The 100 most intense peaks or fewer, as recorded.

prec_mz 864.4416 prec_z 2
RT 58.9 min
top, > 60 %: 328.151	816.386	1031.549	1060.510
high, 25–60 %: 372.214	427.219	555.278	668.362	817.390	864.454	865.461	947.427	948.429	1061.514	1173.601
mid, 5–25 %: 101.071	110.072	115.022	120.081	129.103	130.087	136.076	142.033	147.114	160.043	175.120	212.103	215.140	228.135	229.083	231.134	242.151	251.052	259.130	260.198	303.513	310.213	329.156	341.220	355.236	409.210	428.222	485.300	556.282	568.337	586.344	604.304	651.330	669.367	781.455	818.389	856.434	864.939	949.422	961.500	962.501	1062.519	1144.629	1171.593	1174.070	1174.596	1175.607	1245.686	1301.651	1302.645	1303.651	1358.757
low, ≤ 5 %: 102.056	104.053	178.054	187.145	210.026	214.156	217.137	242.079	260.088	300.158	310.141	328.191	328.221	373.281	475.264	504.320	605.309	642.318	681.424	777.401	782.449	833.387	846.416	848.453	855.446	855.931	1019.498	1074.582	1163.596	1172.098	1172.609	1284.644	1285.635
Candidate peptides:
  (ac)-ADVVQILMPDETQAR (confidence 90%)
PTMs: acetylation on the N-terminus; Calculated monoisotopic mass: 1726.8560 Da; Precursor error: +7.3 ppm; Share of listed intensity explained: 59%; Bonds covered: 10 of 14; Protein: Ketol-acid reductoisomerase (NADP(+)) (ilvC, A0ABT6TK08); Position in protein: 74-88; Order taken from the database: A1-D2, P9-D10, T12-A14
Peak assignments: 175.120 [y1], 475.264 [y4], 604.304 [y5], 816.386 [y7], 947.427 [y8], 1060.510 [y9], 1173.601 [y10], 1301.651 [y11], 651.330 [y11++], 229.083 [b2], 328.151 [b3], 427.219 [b4], 555.278 [b5], 668.362 [b6], 310.141 [b3-H2O], 409.210 [b4-H2O], 300.158 [a3], 855.931 [prec-NH3++], 214.156 [int QI-CO], 228.135 [int VQ], 242.151 [int QI], 341.220 [int VQI], 355.236 [int QIL], 101.071 [imm Q], 102.056 [imm E], 104.053 [imm M], 329.156 [b3 13C], 428.222 [b4 13C], 556.282 [b5 13C], 605.309 [y5 13C], 669.367 [b6 13C], 817.390 [y7 13C], 818.389 [y7 13C2], 856.434 [prec-NH3++ 13C], 948.429 [y8 13C], 1061.514 [y9 13C], 1062.519 [y9 13C2], 1174.596 [y10 13C], 1175.607 [y10 13C2], 1302.645 [y11 13C], 1303.651 [y11 13C2]

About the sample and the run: Species of origin: Cohnella sp. The sample: strain: 56 VKM B-36720; genome: JAZDQE000000000; material: culture supernatant (secretome); extract: in-gel tryptic digest. The peptides result from digestion with trypsin. Fragmentation: HCD; instrument: Q Exactive HF.